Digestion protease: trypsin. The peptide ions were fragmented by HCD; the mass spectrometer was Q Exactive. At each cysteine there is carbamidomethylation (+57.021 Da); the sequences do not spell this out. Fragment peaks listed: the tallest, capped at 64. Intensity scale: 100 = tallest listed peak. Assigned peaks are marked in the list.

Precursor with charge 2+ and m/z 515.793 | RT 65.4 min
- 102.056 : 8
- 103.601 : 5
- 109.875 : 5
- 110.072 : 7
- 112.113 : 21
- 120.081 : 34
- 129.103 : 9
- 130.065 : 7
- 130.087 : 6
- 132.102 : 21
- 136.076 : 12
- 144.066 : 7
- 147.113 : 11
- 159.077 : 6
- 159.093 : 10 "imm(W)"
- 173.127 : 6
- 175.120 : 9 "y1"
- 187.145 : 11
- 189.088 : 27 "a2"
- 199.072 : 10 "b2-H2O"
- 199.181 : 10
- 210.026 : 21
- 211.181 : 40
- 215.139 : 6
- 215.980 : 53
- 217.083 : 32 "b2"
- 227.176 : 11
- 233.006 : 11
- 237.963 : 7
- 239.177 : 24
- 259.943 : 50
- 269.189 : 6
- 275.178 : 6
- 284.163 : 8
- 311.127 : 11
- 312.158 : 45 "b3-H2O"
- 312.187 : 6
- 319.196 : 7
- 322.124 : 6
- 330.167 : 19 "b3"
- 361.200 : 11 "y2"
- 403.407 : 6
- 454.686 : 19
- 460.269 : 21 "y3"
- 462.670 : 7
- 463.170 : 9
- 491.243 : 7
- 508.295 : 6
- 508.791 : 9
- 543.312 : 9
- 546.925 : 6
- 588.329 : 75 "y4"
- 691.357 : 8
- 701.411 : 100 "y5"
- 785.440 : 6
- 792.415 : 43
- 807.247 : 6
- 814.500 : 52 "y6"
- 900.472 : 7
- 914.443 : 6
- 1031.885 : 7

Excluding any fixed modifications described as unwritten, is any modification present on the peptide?
No modifications to list.

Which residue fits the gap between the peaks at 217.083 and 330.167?
The spacing of 113.084 matches leucine or isoleucine (L/I), whose residue mass is 113.084.

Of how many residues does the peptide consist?
It has 8 residues.

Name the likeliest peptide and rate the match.
- DTIIQVWR - 99%

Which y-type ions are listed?
y1, y2, y3, y4, y5 and y6.

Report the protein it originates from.
Beta-hexosaminidase subunit alpha (HEXA, P06865), residues 386 to 393.

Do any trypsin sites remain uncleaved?
None.